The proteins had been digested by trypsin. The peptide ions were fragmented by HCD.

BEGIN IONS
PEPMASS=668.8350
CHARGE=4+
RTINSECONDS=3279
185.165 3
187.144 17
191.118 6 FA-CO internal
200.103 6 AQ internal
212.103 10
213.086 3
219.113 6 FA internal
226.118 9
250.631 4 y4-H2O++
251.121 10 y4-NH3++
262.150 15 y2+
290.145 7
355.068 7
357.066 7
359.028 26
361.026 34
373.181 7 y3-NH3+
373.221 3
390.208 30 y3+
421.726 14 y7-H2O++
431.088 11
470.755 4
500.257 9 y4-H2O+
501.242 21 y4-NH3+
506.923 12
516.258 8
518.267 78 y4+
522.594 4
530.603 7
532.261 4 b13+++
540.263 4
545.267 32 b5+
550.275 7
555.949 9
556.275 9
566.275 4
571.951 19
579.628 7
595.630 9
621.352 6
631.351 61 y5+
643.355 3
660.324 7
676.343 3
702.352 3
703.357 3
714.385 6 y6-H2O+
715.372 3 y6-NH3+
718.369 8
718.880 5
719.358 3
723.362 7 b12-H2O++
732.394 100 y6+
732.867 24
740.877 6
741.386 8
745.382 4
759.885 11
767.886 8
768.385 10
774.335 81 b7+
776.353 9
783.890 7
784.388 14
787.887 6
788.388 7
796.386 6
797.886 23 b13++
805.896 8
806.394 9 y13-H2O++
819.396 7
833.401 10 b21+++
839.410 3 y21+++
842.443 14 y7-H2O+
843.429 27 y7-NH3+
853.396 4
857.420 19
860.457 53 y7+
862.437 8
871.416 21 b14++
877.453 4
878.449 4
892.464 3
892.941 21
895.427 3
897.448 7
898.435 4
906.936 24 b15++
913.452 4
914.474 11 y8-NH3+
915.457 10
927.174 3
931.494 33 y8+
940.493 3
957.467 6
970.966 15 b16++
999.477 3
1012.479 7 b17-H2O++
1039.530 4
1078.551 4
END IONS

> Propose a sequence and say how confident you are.
* RSVSDNDIRKYEMFAQTLQQSR [0.99]

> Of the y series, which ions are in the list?
y2, y3, y4, y5, y6, y7, y8 and y21.

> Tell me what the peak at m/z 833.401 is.
The m/z 833.401 peak is b21+++, meaning the first 21 residues (RSVSDNDIRKYEMFAQTLQQS), charge 3+.